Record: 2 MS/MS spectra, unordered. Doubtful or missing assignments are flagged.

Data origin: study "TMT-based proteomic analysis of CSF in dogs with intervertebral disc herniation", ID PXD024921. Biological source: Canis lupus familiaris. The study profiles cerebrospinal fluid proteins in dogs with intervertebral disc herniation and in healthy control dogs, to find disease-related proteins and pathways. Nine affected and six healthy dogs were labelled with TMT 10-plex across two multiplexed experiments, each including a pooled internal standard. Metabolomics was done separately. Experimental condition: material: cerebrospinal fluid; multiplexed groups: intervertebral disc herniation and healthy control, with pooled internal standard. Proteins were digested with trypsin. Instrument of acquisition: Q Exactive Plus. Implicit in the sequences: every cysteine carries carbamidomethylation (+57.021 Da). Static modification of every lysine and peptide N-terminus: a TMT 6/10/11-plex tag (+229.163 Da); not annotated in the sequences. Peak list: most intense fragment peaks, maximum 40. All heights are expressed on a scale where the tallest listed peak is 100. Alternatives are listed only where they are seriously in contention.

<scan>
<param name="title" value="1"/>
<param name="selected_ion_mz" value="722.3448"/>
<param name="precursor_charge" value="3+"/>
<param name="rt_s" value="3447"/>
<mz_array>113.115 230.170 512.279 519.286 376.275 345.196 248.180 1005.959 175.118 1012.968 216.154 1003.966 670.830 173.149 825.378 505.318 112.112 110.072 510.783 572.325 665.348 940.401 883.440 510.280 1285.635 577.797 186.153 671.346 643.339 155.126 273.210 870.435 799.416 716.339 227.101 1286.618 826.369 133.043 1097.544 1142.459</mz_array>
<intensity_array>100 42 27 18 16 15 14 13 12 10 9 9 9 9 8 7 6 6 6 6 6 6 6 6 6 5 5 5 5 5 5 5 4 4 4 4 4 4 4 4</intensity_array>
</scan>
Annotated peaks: y(1) (376.275) | y(2) (505.318) | y(3) (665.348) | y(4) (825.378) | y(5) (940.401) | b(1) (345.196) | b(5) 2+ (519.286) | b(8) 2+ (670.830) | b(5)-H2O 2+ (510.280) | precursor-H2O 3+ (716.339) | immonium C(cam) (133.043) | intact tag (230.170) | b(5)-H2O 2+ isotope (510.783)
Leading candidate: DKYGDMGDCCEK
Certainty: 0.75
Runners-up: another sequence or form 0.25
Neutral mass: 2164.013 Da

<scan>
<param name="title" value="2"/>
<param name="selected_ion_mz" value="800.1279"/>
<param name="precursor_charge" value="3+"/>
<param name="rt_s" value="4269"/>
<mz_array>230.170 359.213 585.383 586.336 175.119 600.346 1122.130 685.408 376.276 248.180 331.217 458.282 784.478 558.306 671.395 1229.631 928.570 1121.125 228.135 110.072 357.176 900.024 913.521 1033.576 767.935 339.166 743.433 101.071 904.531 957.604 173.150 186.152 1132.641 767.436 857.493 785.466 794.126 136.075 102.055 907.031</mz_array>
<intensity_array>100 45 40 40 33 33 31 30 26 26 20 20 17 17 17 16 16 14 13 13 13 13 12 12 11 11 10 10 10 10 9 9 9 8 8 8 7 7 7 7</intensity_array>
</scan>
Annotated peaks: y(1) (175.119) | y(6) (600.346) | y(7) (957.604) | y(9) 2+ (585.383) | y(13) 2+ (743.433) | y(15) 2+ (857.493) | y(16) 2+ (907.031) | b(1) (359.213) | b(2) (458.282) | b(3) (586.336) | b(4) (685.408) | b(5) (784.478) | b(6) (913.521) | b(10) (1229.631) | b(13) 2+ (900.024) | a(1) (331.217) | precursor-H2O 3+ (794.126) | VQ internal (228.135) | immonium Q (101.071) | immonium E (102.055) | intact tag (230.170)
Leading candidate: EVQVVESGGDLVKPAGSLR
Certainty: 0.75
Runners-up: another sequence or form 0.25
Neutral mass: 2397.362 Da